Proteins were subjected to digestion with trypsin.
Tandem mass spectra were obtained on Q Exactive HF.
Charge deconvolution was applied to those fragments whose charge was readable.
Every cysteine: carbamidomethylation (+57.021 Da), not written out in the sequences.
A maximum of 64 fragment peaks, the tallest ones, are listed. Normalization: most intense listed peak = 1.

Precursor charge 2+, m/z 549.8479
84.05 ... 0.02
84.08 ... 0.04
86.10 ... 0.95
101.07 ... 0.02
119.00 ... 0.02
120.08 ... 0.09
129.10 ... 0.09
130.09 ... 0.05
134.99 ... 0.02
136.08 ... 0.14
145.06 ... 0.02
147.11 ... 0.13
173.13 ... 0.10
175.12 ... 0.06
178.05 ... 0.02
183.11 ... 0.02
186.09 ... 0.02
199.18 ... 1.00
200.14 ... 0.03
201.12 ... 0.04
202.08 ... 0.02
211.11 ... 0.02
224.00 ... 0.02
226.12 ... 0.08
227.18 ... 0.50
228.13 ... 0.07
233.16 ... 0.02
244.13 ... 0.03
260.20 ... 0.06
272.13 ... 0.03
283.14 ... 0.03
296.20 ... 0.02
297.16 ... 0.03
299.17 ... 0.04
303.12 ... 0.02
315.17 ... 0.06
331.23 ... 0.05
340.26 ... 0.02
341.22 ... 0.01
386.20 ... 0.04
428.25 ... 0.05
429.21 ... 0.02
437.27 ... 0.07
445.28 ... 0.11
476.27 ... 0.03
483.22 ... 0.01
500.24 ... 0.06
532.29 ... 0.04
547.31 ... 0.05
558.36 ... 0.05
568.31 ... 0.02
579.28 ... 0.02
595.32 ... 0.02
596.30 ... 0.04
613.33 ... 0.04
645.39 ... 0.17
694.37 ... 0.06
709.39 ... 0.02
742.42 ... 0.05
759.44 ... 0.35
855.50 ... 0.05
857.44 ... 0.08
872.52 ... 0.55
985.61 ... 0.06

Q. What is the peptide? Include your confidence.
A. LLLNSLNALK
Confidence: 99%

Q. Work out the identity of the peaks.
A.
147.11,y1+
260.20,y2+
331.23,y3+
445.28,y4+
558.36,y5+
645.39,y6+
759.44,y7+
872.52,y8+
985.61,y9+
227.18,b2+
340.26,b3+
129.10,y1-H2O+
130.09,y1-NH3+
428.25,y4-NH3+
742.42,y7-NH3+
855.50,y8-NH3+
437.27,b4-NH3+
199.18,a2+
173.13,internal SL-CO
183.11,internal SL-H2O
186.09,internal NA
200.14,internal LN-CO
201.12,internal SL
202.08,internal NS
228.13,internal LN
297.16,internal LNS-H2O
299.17,internal LNA
315.17,internal LNS
341.22,internal LLN
386.20,internal SLNA
429.21,internal NSLN
84.08,immonium K-NH3
86.10,immonium L/I

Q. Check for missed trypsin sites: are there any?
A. Missed sites: 0.